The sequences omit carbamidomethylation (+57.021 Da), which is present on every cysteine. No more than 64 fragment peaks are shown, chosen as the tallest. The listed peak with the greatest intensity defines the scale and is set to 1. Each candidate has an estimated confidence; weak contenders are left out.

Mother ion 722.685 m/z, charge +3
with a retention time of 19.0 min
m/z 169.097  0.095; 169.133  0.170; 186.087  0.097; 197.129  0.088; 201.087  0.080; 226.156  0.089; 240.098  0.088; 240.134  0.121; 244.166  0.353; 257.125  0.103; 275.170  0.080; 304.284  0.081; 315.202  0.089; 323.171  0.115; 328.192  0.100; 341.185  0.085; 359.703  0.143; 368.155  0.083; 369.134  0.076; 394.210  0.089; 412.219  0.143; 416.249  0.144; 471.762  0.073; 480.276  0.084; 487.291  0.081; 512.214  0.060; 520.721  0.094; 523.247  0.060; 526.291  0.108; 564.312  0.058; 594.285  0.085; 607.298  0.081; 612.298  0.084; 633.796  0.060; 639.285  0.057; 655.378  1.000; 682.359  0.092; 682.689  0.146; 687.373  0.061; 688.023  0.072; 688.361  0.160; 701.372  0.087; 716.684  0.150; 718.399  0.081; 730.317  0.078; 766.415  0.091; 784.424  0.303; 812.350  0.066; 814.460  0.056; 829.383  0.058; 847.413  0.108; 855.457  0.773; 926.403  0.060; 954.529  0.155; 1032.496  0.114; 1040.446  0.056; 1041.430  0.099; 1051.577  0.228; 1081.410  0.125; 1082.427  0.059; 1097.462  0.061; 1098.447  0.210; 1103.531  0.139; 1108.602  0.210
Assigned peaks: 244.17 [y2 +PK], 315.20 [y3 +A], 416.25 [y4 +T], 487.29 [y5 +A], 655.38 [y7 +PA], 328.19 [y7++], 784.42 [y8 +E], 855.46 [y9 +A], 954.53 [y10 +V], 1051.58 [y11 +P], 526.29 [y11++], 1108.60 [y12 +G], 186.09 [b2 +QG], 257.13 [b3 +A], 829.38 [b8], 226.16 [y2-H2O], 766.42 [y8-H2O], 240.10 [b3-NH3], 368.16 [b4-H2O], 369.13 [b4-NH3], 812.35 [b8-NH3], 926.40 [b9-NH3], 1040.45 [b10-H2O], 1041.43 [b10-NH3], 520.72 [b10-H2O++], 1097.46 [b11-H2O], 1098.45 [b11-NH3], 716.68 [precursor-H2O+++], 169.10 [int PA], 169.13 [int PV-CO], 197.13 [int PV], 201.09 [int AE], 240.13 [int PAA], 341.19 [int PAAT], 412.22 [int PAATA]
Interpretation: QGAESNKNNDGPVAEPAATAPK (99%)
Source protein: HTH La-type RNA-binding domain-containing protein (TGGT1_268950, S7V5D6); Position in protein: 500-521; Protein's organism: Toxoplasma gondii

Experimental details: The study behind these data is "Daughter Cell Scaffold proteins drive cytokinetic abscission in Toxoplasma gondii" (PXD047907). The specimen is from Toxoplasma gondii GT1. Sample conditions: material: tachyzoites. The digest was prepared with trypsin. Data were collected on Q Exactive.